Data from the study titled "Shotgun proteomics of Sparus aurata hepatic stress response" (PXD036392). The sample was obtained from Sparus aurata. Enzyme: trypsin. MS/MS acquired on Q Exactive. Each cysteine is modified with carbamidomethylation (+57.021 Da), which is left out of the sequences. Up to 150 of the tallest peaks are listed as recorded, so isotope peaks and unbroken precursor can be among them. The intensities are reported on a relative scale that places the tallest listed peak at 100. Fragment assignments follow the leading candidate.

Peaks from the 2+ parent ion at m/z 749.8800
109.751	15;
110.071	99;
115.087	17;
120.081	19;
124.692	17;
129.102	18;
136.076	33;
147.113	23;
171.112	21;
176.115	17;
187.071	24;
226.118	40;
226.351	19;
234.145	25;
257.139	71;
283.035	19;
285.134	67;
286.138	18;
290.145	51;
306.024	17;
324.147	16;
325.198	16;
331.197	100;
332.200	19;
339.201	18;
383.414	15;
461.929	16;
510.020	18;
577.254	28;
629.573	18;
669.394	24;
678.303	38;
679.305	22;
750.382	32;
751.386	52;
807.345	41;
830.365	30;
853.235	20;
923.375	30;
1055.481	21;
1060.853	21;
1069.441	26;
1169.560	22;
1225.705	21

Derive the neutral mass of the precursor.
Evaluating 2 × (m/z − 1.00728) gives 1497.745 Da.

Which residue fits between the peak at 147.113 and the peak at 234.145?
Gap of 87.032 observed, consistent with residue mass 87.032 for serine (S).

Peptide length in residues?
It contains 13 residues.

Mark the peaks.
147.113 is y1 +K | 234.145 is y2 +S | 331.197 is y3 +P | 669.394 is y6 +PQI | 285.134 is b2 +HF | 830.365 is b7 | 1055.481 is b9 +PQ | 129.102 is y1-H2O | 257.139 is a2 | 226.118 is internal PQ | 339.201 is internal PQI | 110.071 is imm(H) | 120.081 is imm(F) | 286.138 is b2 isotope | 332.200 is y3 isotope

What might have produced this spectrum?
HFSSLEEPQIPSK - very strong
Probably mixed in: LGEEFDETTADDR [z=2] - 171.112 is b2 | 290.145 is y2 | 577.254 is y5 | 678.303 is y6 | 807.345 is y7 | 1069.441 is y9